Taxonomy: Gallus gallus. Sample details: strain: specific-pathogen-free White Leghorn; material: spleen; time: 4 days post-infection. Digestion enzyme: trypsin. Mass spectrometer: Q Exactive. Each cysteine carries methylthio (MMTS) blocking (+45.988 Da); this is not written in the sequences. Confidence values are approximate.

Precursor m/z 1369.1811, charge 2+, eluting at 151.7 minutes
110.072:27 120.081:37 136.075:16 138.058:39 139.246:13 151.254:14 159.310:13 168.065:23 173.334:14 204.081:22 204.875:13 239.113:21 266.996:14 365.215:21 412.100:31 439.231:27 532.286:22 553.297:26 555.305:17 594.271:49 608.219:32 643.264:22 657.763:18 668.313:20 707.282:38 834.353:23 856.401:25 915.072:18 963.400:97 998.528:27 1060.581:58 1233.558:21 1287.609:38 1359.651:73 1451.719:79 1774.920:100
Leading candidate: CDFITVHTPLLPSTTGLLNDSTFAK [0.90]
Bond coverage: 6 of 24
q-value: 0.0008
Source protein: D-3-phosphoglycerate dehydrogenase (PHGDH, A0A8V0YKA3)
Species: Gallus gallus
Measured neutral mass: 2736.348 Da
Residues the ladder does not order: C1-F3, I4-T8, P9-L11, P12-N19, S21-T22, F23-K25
Peaks accounted for: 1774.920: y17 | 963.400: b8 | 1451.719: y14 | 1287.609: b24-NH3(2+) | 707.282: b6-H2O | 120.081: immonium F | 608.219: b5-H2O | 412.100: b3 | 998.528: y19-NH3(2+) | 110.072: immonium H | 553.297: y5 | 856.401: b16-H2O(2+) | 239.113: internal HT | 365.215: y3 | 668.313: y6